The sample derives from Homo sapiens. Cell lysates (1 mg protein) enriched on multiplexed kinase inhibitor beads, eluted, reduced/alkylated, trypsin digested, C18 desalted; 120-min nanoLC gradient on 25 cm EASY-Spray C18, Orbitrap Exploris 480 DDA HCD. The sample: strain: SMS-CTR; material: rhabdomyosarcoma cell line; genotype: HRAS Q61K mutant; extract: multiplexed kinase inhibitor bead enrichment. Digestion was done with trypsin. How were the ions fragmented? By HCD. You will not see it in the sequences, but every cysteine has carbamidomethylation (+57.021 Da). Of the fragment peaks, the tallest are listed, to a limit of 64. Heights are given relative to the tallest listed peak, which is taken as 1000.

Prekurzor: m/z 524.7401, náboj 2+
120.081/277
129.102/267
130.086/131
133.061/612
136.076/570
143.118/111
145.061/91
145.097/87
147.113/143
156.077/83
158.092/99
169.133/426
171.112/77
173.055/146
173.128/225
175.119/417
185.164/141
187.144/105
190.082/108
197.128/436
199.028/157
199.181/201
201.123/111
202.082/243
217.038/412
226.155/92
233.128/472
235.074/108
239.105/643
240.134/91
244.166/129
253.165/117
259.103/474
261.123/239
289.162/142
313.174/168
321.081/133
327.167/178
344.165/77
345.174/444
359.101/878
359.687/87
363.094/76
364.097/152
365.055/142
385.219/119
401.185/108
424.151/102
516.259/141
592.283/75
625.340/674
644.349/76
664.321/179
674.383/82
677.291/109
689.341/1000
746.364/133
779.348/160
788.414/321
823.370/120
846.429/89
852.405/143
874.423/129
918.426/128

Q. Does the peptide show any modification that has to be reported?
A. Yes; oxidation on M8.

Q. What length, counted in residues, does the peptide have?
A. Length: 11 residues.

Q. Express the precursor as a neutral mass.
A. The calculation (m/z − 1.00728) × 2 returns 1047.466 Da.

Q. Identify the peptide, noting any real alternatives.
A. SNGLGPVM[+15.9949]SGN, secure

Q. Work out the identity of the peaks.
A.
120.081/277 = ?
129.102/267 = ?
130.086/131 = ?
133.061/612 = y1
136.076/570 = ?
143.118/111 = ?
145.061/91 = ?
145.097/87 = ?
147.113/143 = ?
156.077/83 = ?
158.092/99 = ?
169.133/426 = ?
171.112/77 = ?
173.055/146 = y2-17
173.128/225 = ?
175.119/417 = ?
185.164/141 = ?
187.144/105 = ?
190.082/108 = y2
197.128/436 = ?
199.028/157 = ?
199.181/201 = ?
201.123/111 = ?
202.082/243 = b2
217.038/412 = ?
226.155/92 = ?
233.128/472 = ?
235.074/108 = ?
239.105/643 = ?
240.134/91 = ?
244.166/129 = ?
253.165/117 = ?
259.103/474 = b3
261.123/239 = ?
289.162/142 = ?
313.174/168 = ?
321.081/133 = ?
327.167/178 = ?
344.165/77 = ?
345.174/444 = ?
359.101/878 = ?
359.687/87 = ?
363.094/76 = ?
364.097/152 = ?
365.055/142 = ?
385.219/119 = ?
401.185/108 = ?
424.151/102 = y4
516.259/141 = ?
592.283/75 = ?
625.340/674 = ?
644.349/76 = ?
664.321/179 = ?
674.383/82 = ?
677.291/109 = y7
689.341/1000 = ?
746.364/133 = ?
779.348/160 = ?
788.414/321 = ?
823.370/120 = ?
846.429/89 = ?
852.405/143 = ?
874.423/129 = ?
918.426/128 = ?

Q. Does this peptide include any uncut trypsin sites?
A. None were missed.